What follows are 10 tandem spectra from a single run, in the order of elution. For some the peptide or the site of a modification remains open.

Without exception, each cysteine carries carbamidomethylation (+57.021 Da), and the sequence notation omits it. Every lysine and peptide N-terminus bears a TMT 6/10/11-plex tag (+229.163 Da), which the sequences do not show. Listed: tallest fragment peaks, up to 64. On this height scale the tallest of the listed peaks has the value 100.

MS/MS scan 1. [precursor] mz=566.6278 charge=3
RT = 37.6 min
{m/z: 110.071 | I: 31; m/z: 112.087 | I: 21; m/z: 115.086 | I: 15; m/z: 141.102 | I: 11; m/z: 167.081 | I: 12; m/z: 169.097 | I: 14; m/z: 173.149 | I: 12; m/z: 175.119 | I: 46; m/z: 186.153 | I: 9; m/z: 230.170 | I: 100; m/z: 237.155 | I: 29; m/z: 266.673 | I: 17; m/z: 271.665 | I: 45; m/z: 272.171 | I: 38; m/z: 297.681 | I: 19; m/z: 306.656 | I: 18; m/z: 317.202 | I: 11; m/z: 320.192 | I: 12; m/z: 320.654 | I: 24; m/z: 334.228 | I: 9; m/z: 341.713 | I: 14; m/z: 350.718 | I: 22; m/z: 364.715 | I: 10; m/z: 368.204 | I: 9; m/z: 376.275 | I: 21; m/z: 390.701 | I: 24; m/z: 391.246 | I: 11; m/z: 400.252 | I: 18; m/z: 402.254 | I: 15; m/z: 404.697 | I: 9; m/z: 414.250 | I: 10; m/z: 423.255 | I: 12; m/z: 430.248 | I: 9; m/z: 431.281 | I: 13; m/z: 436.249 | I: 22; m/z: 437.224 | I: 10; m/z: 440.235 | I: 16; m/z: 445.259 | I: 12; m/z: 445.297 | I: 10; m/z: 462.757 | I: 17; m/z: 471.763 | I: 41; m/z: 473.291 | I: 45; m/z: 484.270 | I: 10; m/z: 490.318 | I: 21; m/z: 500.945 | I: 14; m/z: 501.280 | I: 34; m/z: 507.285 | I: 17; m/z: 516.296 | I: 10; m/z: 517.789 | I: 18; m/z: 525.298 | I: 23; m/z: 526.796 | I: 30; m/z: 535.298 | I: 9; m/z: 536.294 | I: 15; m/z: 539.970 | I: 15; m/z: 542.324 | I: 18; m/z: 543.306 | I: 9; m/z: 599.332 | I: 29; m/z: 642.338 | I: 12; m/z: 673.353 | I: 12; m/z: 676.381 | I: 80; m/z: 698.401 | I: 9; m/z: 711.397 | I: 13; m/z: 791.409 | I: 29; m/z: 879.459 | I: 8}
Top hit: SRS[+79.9663]PAVN[+0.9840]GENK 0.90
Source protein: Inactive histone-lysine N-methyltransferase 2E (KMT2E, Q8IZD2)
Assignments: cleaved tag = 230.17, y4 = 676.38, b3-98^2 = 271.67, y2-17 = 473.29, y5 = 791.41, b2^2 = 237.16, b3^2 = 320.65, y2 = 490.32, imm R-17 = 112.09, y1 = 376.28, b3-98 = 542.32, b7-98^2 = 462.76, b4-98^2 = 320.19, b1 = 317.20, y6-17^2 = 437.22, b5^2 = 404.70

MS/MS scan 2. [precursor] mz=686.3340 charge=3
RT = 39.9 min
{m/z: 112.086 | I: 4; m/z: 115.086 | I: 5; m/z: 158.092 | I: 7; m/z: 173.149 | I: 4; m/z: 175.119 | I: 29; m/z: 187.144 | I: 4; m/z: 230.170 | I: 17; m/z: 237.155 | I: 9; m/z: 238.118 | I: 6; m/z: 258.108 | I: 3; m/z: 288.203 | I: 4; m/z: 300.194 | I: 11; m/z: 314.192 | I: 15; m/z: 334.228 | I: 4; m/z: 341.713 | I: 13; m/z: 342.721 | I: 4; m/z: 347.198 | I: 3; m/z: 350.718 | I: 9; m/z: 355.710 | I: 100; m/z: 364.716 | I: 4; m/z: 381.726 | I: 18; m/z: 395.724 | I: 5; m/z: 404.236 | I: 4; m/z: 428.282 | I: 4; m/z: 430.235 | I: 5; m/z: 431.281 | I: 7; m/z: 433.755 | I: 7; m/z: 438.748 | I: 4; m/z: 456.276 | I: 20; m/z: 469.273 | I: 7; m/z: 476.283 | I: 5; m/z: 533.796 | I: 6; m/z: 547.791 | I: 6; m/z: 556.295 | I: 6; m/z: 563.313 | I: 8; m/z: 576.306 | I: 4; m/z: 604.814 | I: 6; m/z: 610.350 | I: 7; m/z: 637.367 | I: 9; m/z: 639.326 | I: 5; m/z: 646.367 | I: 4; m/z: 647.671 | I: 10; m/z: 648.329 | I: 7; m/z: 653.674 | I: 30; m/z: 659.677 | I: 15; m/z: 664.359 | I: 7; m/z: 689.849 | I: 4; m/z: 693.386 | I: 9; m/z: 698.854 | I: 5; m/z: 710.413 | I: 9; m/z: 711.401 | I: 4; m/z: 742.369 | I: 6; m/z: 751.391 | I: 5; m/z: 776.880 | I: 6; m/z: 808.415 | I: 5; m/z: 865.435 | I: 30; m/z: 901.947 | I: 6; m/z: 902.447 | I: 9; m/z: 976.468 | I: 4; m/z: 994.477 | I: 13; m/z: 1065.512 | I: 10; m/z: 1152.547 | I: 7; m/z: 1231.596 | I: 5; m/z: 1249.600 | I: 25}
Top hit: SRPGT[+79.9663]PSAEGGSTSSTLR 0.99
Source protein: General transcription factor IIF subunit 1 (GTF2F1, P35269)
Peptide ends: one end was not made by the enzyme
Assignments: b5-98^2 = 355.71, y9 = 865.44, precursor-98^3 = 653.67, y1 = 175.12, b2-17 = 456.28, cleaved tag = 230.17, b4^2 = 314.19, y10 = 994.48, y11 = 1065.51, b2^2 = 237.16, b5-98 = 710.41, y5 = 563.31, b12-98^2 = 648.33, b4-17 = 610.35, y6 = 664.36, y1-17 = 158.09, y12 = 1152.55, b11-98^2 = 604.81, b9-98^2 = 547.79, b14-98^2 = 742.37, y4 = 476.28, y7 = 751.39, b13-98^2 = 698.85, y13-18 = 1231.60, y8 = 808.42, y10-18 = 976.47, imm R-17 = 112.09, b10-98^2 = 576.31, y2 = 288.20, b6-98^2 = 404.24, int. AEG = 258.11

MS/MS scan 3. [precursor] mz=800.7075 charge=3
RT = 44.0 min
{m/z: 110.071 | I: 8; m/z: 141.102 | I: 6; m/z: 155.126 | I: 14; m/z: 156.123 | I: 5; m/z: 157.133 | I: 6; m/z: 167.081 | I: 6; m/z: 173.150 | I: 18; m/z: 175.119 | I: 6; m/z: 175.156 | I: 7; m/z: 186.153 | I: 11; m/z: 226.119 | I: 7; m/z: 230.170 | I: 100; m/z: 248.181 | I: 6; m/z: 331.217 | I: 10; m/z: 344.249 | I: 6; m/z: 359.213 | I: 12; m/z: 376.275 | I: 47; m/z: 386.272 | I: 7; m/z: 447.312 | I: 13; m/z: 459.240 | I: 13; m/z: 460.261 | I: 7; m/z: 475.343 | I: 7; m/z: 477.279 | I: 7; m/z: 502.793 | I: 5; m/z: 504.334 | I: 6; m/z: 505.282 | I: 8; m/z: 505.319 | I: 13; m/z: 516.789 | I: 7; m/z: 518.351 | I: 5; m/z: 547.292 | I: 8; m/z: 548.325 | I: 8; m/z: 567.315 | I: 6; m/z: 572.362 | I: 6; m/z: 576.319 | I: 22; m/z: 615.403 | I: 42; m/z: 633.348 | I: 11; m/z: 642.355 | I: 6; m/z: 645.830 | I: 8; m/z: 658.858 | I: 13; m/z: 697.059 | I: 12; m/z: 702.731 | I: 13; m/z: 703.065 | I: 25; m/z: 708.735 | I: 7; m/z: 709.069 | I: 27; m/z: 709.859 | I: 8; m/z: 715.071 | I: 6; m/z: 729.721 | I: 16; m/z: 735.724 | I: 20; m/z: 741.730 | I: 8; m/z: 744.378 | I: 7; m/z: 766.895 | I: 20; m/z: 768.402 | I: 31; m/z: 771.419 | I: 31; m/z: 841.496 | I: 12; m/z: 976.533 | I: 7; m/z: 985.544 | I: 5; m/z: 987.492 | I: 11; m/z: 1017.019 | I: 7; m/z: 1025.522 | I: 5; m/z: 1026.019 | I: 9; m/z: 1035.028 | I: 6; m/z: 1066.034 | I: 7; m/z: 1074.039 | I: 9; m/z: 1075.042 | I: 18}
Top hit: RVSS[+79.9663]SRS[+79.9663]VS[+79.9663]GSPEPAAK 0.10; or RVSS[+79.9663]S[+79.9663]RSVS[+79.9663]GSPEPAAK 0.10; or RVSSS[+79.9663]RS[+79.9663]VS[+79.9663]GSPEPAAK 0.10; or RVSS[+79.9663]S[+79.9663]RS[+79.9663]VSGSPEPAAK 0.05; or none of these 0.65
The doubt is over which residue is modified.
Assignments (best match): cleaved tag = 230.17, y1 = 376.28, y4 = 615.40, y2 = 447.31, y6 = 841.50, b1 = 386.27, y3 = 518.35, y8 = 985.54

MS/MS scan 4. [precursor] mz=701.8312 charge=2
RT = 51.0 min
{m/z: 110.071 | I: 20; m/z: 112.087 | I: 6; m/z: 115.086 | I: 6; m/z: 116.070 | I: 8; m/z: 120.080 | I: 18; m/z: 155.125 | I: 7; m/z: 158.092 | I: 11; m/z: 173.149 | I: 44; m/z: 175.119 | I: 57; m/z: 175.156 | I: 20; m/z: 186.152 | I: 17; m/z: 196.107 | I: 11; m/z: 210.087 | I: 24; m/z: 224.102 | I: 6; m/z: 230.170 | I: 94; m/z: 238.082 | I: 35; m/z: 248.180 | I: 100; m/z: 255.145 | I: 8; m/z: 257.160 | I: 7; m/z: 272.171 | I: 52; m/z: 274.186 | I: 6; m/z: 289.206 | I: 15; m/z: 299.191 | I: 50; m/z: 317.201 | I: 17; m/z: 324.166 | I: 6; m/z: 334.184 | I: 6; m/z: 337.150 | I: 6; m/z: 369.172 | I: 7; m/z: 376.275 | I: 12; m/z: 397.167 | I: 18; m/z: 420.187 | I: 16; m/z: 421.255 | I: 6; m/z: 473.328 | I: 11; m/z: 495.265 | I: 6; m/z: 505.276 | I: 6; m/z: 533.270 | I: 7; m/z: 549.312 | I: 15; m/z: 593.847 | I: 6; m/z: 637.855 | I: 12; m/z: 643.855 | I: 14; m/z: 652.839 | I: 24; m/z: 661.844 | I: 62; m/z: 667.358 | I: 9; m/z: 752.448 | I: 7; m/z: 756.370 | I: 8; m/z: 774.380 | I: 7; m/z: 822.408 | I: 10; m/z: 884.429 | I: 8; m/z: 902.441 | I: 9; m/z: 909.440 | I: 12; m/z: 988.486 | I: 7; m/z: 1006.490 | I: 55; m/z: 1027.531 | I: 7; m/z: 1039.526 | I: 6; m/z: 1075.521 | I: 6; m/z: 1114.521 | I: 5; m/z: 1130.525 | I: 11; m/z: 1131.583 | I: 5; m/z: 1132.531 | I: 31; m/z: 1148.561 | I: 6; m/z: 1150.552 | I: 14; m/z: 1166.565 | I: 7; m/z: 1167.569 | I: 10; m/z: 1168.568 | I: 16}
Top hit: S[+79.9663]PSGSEQFVR 0.99
Source protein: Zinc finger protein 185 (ZNF185, O15231)
Peptide ends: one end was not made by the enzyme
Assignments: cleaved tag = 230.17, y1 = 175.12, y9 = 1006.49, precursor-98^2 = 652.84, b1 = 397.17, imm F = 120.08, y4 = 549.31, y8 = 909.44, y1-17 = 158.09, y7 = 822.41, b7-98 = 884.43, b6-98 = 756.37, y2-17 = 257.16, a1 = 369.17, y9-18 = 988.49, imm R-17 = 112.09, y3 = 421.26, y2 = 274.19

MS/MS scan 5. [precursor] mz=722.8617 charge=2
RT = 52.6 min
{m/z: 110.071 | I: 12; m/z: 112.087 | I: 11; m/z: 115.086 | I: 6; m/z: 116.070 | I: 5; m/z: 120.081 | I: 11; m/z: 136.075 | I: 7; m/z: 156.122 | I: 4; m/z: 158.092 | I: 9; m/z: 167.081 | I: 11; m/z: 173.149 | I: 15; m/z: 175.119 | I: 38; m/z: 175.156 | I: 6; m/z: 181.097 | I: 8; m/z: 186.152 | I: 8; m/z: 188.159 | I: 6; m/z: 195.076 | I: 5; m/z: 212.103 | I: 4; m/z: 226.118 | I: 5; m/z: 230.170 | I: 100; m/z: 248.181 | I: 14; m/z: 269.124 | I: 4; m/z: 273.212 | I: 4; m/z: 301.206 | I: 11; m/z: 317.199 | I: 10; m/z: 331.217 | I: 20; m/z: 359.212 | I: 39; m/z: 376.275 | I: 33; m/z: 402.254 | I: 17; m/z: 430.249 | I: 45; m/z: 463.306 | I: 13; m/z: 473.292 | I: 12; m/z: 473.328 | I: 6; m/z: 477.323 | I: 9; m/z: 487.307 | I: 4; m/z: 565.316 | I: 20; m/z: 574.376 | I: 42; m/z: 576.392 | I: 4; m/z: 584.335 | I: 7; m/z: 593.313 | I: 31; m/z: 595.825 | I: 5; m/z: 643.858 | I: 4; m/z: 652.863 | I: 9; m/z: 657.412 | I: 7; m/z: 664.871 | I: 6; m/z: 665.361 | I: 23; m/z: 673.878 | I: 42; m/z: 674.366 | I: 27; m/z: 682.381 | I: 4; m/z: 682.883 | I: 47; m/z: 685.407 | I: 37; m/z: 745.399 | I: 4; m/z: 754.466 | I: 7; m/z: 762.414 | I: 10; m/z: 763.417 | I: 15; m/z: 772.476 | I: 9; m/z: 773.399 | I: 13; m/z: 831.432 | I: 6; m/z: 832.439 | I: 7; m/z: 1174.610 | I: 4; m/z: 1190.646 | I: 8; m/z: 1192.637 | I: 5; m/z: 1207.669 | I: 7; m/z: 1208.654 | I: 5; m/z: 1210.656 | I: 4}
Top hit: ERS[+79.9663]PTFLER selected as M+1 0.99
Source protein: Electrogenic sodium bicarbonate cotransporter 1 (SLC4A4, Q9Y6R1)
Assignments: cleaved tag = 230.17, b1 = 359.21, y1 = 175.12, y5 = 665.36, a1 = 331.22, y6 M+1 = 763.42, imm F = 120.08, imm R-17 = 112.09, y6 = 762.41, y1-17 = 158.09, y7-98 M+1 = 832.44, b3-98 = 584.34, y7-98 = 831.43, y6-17 = 745.40

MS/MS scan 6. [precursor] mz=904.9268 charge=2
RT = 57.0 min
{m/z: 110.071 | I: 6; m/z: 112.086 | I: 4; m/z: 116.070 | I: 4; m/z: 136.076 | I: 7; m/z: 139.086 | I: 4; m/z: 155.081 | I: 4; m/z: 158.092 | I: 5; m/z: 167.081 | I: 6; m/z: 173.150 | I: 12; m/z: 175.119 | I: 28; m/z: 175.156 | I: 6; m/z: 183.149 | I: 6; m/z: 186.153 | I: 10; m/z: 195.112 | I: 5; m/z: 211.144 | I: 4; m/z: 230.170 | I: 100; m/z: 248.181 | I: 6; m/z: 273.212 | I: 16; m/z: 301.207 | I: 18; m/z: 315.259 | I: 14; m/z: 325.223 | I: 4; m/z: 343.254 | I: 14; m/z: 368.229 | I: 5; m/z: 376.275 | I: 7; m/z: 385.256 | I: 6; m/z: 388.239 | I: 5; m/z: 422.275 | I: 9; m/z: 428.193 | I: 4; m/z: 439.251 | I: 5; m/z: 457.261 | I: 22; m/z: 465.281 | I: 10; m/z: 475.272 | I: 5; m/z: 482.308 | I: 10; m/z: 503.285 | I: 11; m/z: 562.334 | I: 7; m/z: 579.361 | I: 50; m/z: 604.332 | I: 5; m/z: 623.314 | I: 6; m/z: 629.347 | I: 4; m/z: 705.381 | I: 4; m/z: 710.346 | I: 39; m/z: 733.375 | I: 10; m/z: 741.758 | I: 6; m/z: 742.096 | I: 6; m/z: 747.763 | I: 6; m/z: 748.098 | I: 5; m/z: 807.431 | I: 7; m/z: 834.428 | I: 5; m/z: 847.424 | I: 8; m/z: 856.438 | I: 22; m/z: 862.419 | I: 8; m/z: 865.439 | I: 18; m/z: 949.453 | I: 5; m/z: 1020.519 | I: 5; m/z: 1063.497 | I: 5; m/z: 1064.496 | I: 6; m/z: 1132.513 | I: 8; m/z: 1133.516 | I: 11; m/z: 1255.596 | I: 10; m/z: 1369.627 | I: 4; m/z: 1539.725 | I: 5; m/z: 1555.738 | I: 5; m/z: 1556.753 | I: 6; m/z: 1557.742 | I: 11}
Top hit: ICTEQ[+0.9840]S[+79.9663]NSPPPIR 0.75; or ICTEQSNS[+79.9663]PPPIR selected as M+1 0.05; or none of these 0.20
Source protein: Tyrosine-protein phosphatase non-receptor type 14 (PTPN14, Q15678)
Assignments (best match): cleaved tag = 230.17, y5 = 579.36, y1 = 175.12, a1 = 315.26, b1 = 343.25, b2 = 503.29, y4 = 482.31, y4-17 = 465.28, b4 = 733.38, b5 = 862.42, b8-98 = 1132.51, y5-17 = 562.33, y3 = 385.26, b3 = 604.33, y1-17 = 158.09, y3-17 = 368.23, a5 = 834.43, imm R-17 = 112.09, a4 = 705.38

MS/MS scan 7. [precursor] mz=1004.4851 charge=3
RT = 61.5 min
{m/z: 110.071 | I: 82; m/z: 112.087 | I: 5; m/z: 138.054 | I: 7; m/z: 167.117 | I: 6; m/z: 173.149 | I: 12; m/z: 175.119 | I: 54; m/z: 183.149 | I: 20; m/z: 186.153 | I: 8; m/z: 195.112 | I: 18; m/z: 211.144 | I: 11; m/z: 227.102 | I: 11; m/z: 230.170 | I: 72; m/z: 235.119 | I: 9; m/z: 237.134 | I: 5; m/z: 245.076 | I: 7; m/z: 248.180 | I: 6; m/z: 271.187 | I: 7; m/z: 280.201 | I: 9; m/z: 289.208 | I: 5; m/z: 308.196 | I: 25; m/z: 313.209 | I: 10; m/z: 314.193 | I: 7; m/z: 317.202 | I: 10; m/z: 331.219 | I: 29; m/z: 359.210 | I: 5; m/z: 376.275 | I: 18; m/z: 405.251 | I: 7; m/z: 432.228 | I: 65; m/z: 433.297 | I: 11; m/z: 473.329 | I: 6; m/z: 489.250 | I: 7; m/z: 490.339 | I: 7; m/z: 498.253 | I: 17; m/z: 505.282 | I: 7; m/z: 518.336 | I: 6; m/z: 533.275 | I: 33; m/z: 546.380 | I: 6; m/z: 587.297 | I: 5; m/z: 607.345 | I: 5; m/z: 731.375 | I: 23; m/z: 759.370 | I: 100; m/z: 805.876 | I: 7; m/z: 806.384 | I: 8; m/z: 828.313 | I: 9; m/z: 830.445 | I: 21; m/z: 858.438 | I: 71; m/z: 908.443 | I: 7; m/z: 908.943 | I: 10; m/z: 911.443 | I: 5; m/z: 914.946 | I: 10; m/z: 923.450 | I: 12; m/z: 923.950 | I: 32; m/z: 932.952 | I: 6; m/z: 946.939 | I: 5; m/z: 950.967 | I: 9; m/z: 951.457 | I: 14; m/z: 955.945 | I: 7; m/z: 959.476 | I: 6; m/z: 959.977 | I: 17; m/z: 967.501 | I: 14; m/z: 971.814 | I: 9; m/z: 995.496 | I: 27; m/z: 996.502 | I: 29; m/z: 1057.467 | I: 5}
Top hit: SDTPEVHPPLPISQS[+79.9663]PENESNDRR selected as M+1 0.40; or SDTPEVHPPLPISQSPENES[+79.9663]NDRR selected as M+1 0.30; or SDTPEVHPPLPIS[+79.9663]QSPENESNDRR selected as M+1 0.15
The doubt is over which residue is modified.
Source protein: Histone-lysine N-methyltransferase 2A (KMT2A, Q03164)
Assignments (best match): b5 = 759.37, imm H = 110.07, cleaved tag = 230.17, b6 = 858.44, b2 = 432.23, y1 = 175.12, b3 = 533.28, b7 M+1 = 996.50, y2 = 331.22, b7 = 995.50, int. PPL = 308.20, a5 = 731.38, a6 = 830.45, int. PL-28 = 183.15, int. PP = 195.11, b7^2 = 498.25, y17-98^2 M+1 = 959.98, a7 = 967.50, int. PE = 227.10, int. PL = 211.14, y2-18 = 313.21, b1 = 317.20, int. HP = 235.12, y14-98^2 M+1 = 806.38, a3 = 505.28, y14-98^2 = 805.88, y2-17 = 314.19, b7-18^2 = 489.25, int. PPLP = 405.25, int. PP-28 = 167.12, y17-98^2 = 959.48, int. PPLPI = 518.34, a1 = 289.21, int. VH = 237.13, imm R-17 = 112.09

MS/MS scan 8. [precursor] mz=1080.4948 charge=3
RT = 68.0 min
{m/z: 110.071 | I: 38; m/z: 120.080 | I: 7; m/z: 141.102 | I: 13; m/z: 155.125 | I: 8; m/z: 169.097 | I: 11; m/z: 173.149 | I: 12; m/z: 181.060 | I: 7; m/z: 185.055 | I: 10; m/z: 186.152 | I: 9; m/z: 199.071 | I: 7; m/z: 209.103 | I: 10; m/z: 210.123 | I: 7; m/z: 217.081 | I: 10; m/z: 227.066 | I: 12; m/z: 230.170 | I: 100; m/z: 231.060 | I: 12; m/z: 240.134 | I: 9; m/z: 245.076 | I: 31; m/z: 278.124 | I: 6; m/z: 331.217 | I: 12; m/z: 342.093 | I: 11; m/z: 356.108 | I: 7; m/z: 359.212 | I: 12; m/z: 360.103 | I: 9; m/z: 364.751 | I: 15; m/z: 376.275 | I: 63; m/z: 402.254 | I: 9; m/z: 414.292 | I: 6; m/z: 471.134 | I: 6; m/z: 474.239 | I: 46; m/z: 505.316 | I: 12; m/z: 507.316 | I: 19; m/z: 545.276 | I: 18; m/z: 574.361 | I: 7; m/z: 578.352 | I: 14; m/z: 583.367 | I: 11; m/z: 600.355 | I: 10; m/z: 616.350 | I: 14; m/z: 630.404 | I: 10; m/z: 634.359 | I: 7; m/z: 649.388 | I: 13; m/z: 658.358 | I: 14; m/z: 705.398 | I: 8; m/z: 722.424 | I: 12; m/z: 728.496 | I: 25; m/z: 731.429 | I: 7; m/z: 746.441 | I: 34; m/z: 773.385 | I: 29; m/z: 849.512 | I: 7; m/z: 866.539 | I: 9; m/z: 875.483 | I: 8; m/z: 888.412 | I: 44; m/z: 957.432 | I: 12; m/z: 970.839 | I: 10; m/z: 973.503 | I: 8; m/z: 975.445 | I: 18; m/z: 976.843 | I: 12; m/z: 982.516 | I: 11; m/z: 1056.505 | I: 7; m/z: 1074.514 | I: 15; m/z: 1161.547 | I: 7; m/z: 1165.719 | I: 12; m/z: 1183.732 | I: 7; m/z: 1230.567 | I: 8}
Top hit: EDALDDSVSSSS[+79.9663]VHAS[+79.9663]PLASS[+79.9663]PVRK 0.35; or EDALDDSVSS[+79.9663]SSVHAS[+79.9663]PLASS[+79.9663]PVRK 0.25; or EDALDDSVSSS[+79.9663]SVHAS[+79.9663]PLASS[+79.9663]PVRK 0.15; or none of these 0.25
The doubt is over which residue is modified.
Assignments (best match): cleaved tag = 230.17, y1 = 376.28, b2 = 474.24, b6 = 888.41, imm H = 110.07, b5 = 773.39, y4 = 728.50, b3 = 545.28, b7 = 975.45, y4^2 = 364.75, b8 = 1074.51, b4 = 658.36, b1 = 359.21, b7-18 = 957.43, int. DD = 231.06, a1 = 331.22, y9-98 = 1165.72, y9-98^2 = 583.37, int. HA = 209.10, b10-18 = 1230.57, b9 = 1161.55, b8-18 = 1056.51

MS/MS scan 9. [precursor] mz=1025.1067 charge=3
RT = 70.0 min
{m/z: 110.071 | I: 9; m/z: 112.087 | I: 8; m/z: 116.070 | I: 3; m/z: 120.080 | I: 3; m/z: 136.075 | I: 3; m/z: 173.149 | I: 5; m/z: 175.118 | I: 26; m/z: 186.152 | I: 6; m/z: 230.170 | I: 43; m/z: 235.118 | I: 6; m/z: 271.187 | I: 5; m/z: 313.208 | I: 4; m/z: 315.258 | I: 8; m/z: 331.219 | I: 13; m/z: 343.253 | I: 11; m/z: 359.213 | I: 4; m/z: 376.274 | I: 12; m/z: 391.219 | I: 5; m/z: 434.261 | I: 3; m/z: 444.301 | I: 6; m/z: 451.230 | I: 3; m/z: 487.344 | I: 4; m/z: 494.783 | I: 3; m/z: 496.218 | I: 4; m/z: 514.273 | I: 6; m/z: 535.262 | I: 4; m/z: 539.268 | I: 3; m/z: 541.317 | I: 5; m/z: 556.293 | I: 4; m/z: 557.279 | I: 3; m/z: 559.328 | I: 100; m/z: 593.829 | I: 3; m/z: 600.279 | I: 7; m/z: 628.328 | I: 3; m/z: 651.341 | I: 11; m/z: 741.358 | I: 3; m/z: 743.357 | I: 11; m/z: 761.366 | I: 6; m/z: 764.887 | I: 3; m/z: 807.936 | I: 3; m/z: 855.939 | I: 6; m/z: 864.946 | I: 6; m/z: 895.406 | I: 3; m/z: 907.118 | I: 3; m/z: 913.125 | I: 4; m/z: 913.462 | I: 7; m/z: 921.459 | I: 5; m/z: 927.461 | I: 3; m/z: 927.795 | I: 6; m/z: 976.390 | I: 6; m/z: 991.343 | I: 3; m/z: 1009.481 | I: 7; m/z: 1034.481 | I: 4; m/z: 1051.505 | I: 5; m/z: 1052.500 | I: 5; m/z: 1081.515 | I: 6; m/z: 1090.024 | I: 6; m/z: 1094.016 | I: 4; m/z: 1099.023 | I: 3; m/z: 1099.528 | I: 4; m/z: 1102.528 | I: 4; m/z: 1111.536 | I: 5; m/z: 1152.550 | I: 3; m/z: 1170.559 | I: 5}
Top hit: LTDPHRAPS[+79.9663]DTGS[+79.9663]LS[+79.9663]PPWDQDRR 0.55; or LTDPHRAPS[+79.9663]DT[+79.9663]GSLS[+79.9663]PPWDQDRR 0.30; or none of these 0.15
The doubt is over which residue is modified.
Assignments (best match): b3 = 559.33, cleaved tag = 230.17, y1 = 175.12, y2 = 331.22, b1 = 343.25, b10-98^2 = 651.34, imm H = 110.07, a1 = 315.26, imm R-17 = 112.09, b2 = 444.30, int. PH = 235.12, y8-18 M+1 = 1052.50, y8-18 = 1051.51, b3-18 = 541.32, int. PHR = 391.22, int. PPWD = 496.22, y8^2 = 535.26, y2-18 = 313.21, y4-18 = 556.29, y4-17 = 557.28, b9-98^2 = 593.83

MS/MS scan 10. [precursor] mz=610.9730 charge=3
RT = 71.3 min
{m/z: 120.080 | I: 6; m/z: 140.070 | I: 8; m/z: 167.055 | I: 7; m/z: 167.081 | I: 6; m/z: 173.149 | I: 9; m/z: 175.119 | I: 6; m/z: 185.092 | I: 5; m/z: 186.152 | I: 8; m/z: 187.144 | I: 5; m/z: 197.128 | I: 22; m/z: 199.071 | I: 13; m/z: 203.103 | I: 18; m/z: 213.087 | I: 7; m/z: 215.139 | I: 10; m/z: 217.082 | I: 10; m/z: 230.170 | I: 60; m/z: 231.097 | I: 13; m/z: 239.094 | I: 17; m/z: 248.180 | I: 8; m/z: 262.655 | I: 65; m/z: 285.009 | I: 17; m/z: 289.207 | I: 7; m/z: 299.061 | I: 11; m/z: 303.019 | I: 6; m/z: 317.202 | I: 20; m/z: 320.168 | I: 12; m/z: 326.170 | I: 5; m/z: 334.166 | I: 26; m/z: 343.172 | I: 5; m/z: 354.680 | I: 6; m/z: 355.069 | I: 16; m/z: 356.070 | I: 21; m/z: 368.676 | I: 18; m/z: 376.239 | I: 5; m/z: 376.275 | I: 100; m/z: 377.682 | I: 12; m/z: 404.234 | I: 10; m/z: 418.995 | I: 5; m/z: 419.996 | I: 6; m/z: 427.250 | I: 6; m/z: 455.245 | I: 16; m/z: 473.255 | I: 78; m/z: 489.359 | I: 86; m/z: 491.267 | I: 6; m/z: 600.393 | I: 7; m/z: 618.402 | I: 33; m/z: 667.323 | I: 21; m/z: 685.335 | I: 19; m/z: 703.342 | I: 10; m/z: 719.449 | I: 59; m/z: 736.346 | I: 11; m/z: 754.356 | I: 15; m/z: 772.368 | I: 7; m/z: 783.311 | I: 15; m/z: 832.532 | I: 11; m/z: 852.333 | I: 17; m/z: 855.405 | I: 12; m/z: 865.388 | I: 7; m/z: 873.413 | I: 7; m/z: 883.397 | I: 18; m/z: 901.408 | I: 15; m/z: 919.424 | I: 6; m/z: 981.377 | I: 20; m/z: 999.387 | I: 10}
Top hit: SSS[+79.9663]PDSEITELK 0.98
Source protein: CTP synthase 1 (CTPS1, P17812)
Peptide ends: one end was not made by the enzyme
Assignments: y1 = 376.28, y2 = 489.36, b3-98 = 473.26, cleaved tag = 230.17, y4 = 719.45, y3 = 618.40, int. IT-18 = 197.13, b1 = 317.20, b7-18 = 981.38, b5-98 = 685.34, int. TE-28 = 203.10, b6-18 = 852.33, b5 = 783.31, b7-98 = 901.41, int. TE = 231.10, int. SE-18 = 199.07, y5 = 832.53, int. IT = 215.14, int. SE = 217.08, b7 = 999.39, b2 = 404.23, y3-18 = 600.39, a1 = 289.21, int. PD = 213.09, b6-98 = 772.37, int. PD-28 = 185.09, int. IT-28 = 187.14, a2 = 376.24

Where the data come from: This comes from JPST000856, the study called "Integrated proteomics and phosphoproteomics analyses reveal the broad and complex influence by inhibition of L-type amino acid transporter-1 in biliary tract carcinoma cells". The sample under study is from Homo sapiens. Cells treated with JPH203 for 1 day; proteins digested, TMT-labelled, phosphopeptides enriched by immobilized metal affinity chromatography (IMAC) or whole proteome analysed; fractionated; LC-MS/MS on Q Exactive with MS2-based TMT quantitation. Experimental condition: strain: HuCCT1; material: biliary tract cancer cells; extract: IMAC phosphopeptide enrichment. Proteins were proteolysed with trypsin. Data were collected on Q Exactive.